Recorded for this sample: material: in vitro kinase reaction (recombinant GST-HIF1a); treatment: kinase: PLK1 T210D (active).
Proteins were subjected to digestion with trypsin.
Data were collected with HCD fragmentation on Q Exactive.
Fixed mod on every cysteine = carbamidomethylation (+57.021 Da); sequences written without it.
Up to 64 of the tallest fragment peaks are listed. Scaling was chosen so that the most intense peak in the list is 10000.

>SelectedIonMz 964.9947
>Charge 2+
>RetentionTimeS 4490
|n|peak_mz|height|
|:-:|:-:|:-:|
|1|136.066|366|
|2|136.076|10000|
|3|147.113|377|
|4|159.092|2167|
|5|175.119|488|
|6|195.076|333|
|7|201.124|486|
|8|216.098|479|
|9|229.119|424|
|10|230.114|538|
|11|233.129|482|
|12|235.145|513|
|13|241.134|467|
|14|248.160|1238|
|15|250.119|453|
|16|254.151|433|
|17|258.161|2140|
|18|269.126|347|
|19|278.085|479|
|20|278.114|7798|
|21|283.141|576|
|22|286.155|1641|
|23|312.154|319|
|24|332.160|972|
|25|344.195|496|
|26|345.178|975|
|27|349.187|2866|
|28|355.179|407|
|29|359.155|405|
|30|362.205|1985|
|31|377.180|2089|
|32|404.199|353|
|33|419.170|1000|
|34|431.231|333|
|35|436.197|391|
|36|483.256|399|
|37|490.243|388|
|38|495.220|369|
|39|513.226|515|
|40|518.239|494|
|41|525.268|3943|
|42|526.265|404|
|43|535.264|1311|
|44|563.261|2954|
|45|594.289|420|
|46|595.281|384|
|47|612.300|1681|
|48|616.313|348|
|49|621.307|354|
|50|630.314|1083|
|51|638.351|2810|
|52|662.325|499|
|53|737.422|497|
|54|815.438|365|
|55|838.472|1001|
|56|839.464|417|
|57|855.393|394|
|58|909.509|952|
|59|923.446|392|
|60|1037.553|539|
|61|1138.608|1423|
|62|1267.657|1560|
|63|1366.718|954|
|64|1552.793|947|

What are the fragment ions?
136.076,imm(Y)
147.113,y(1)
159.092,imm(W)
201.124,internal-TV
216.098,internal-NT
229.119,internal-VE
230.114,internal-TQ
248.160,y(2)
250.119,a(3)
258.161,internal-VW-CO
278.114,b(3)
286.155,internal-VW
344.195,y(3)-H2O
345.178,y(3)-NH3
349.187,a(4)
359.155,internal-ETQ
362.205,y(3)
377.180,b(4)
525.268,y(4)
535.264,a(5)
563.261,b(5)
638.351,y(5)
662.325,b(6)
737.422,y(6)
838.472,y(7)
909.509,y(8)
1037.553,y(9)
1138.608,y(10)
1267.657,y(11)
1366.718,y(12)
1552.793,y(13)

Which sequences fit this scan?
GGYVWVETQATVIYNTK [99%]

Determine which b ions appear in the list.
b3, b4, b5 and b6.

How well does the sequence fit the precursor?
Theoretical m/z = 964.9913, thus error = +3.6 ppm.

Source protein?
Hypoxia-inducible factor 1-alpha (HIF1A, Q16665), residues 312 to 328.

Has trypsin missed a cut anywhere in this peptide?
No missed cleavages.